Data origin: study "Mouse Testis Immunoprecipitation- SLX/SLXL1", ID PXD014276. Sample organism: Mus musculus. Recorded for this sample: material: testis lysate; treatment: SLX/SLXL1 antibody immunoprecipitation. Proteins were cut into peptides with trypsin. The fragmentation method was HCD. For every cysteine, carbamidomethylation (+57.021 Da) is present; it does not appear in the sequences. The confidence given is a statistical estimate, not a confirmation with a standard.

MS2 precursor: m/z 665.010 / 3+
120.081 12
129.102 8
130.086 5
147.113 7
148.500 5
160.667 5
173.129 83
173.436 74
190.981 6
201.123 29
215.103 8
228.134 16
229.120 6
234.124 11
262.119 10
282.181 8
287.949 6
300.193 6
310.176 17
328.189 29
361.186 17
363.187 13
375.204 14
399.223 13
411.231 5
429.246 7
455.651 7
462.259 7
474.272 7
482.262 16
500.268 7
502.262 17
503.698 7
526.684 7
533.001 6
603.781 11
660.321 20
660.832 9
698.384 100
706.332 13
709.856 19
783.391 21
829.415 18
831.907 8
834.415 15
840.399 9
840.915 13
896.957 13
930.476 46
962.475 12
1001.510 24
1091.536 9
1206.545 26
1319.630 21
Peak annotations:
| m/z | ion |
|---|---|
| 120.08 | Imm-F |
| 129.10 | y_1-H2O |
| 130.09 | y_1-NH3 |
| 147.11 | y_1 |
| 173.13 | a_2 |
| 201.12 | b_2 |
| 328.19 | internal VLD |
| 361.19 | internal NFV |
| 363.19 | y_3 |
| 375.20 | internal LNF |
| 411.23 | b_4-NH3 |
| 462.26 | y_4 |
| 474.27 | internal LNFV |
| 603.78 | y_10++ |
| 660.32 | y_11++ |
| 706.33 | y_6 |
| 709.86 | y_12++ |
| 783.39 | y_13++ |
| 831.91 | y_14-NH3++ |
| 834.42 | y_7 |
| 840.40 | y_14++ |
| 896.96 | y_15++ |
| 962.48 | y_8 |
| 1091.54 | y_9 |
| 1206.55 | y_10 |
| 1319.63 | y_11 |
Leading candidate: SLLNFVLDEQKDEVSEK (prob. 99%)
Molecular formula: C87H141N21O32; Matched intensity: 48%; From protein: PAS domain containing repressor 1 (Pasd1, J9JI72); Protein positions: 132-148; Protein's organism: Mus musculus; Measured neutral mass: 1992.008 Da